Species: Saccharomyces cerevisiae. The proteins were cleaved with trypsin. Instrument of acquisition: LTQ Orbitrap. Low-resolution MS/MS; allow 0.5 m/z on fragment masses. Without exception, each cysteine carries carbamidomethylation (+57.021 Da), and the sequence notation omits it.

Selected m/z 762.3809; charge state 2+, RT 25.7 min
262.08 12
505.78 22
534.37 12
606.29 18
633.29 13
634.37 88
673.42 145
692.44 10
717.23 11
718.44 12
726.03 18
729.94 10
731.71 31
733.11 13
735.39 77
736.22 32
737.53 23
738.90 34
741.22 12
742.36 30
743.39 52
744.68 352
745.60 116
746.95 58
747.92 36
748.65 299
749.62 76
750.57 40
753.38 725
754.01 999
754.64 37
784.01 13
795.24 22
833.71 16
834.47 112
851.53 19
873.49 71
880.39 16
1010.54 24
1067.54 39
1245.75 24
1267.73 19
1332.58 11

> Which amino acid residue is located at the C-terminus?
Arginine, written R.

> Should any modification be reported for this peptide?
No, none.

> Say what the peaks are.
  505.78 y9(2+)
  634.37 b6-NH3
  673.42 y6
  744.68 y7
  745.60 y7 M+1
  753.38 parent-H2O(2+)
  834.47 b8-NH3
  851.53 b8
  873.49 y8
  1010.54 y9
  1067.54 y10
  1245.75 b12-NH3

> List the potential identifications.
QQSLGHEAPTNVSR
Estimated probability: 99%
Alternative assignments: none close